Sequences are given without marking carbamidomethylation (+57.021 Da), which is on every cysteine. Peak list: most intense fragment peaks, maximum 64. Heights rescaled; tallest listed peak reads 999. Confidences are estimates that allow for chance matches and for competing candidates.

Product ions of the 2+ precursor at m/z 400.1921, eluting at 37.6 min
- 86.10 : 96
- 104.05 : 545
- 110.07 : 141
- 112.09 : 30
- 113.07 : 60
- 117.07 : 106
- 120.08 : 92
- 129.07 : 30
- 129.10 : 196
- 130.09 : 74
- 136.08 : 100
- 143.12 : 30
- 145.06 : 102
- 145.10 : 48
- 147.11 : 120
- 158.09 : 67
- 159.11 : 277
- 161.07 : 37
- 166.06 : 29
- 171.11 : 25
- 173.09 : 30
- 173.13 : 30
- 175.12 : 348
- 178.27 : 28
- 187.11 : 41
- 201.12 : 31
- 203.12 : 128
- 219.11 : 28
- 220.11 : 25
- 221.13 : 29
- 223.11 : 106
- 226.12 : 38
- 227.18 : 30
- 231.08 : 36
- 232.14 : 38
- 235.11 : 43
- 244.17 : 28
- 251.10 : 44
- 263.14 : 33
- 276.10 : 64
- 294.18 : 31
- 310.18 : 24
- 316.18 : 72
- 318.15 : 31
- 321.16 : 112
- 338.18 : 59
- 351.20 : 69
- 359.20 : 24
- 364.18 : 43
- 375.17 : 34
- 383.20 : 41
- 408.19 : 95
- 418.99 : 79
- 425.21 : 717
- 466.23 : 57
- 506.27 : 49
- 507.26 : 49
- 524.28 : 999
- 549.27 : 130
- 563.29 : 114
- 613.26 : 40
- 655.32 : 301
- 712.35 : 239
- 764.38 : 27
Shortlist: {"SGMVSYR": 0.99}
Modifications: none | Elemental formula: C33H54N10O11S | Precursor error: +0.3 ppm | Bond coverage: 6 of 6 | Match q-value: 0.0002 | Source protein: NADH dehydrogenase [ubiquinone] 1 beta subcomplex subunit 4 (g.10680, A0A1B6GEJ4) | Protein positions: 100-106 | Order not fixed by the main ion series: none
Interpreted peaks: 104.05 = Imm-M | 112.09 = Imm-R-NH3 | 117.07 = a2 | 136.08 = Imm-Y | 145.06 = b2 | 158.09 = y1-NH3 | 159.11 = internal VS-CO | 175.12 = y1 | 187.11 = internal VS | 223.11 = internal SY-CO | 251.10 = internal SY | 276.10 = b3 | 318.15 = internal MVS | 321.16 = y2-NH3 | 338.18 = y2 | 375.17 = b4 | 408.19 = y3-NH3 | 425.21 = y3 | 506.27 = y4-H2O | 507.26 = y4-NH3 | 524.28 = y4 | 655.32 = y5 | 712.35 = y6

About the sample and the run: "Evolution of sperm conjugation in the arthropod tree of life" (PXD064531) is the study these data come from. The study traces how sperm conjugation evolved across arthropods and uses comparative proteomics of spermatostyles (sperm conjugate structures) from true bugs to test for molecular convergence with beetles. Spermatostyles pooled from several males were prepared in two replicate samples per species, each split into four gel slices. Enzymatic digestion was performed using trypsin. Instrument used: Orbitrap Fusion Lumos.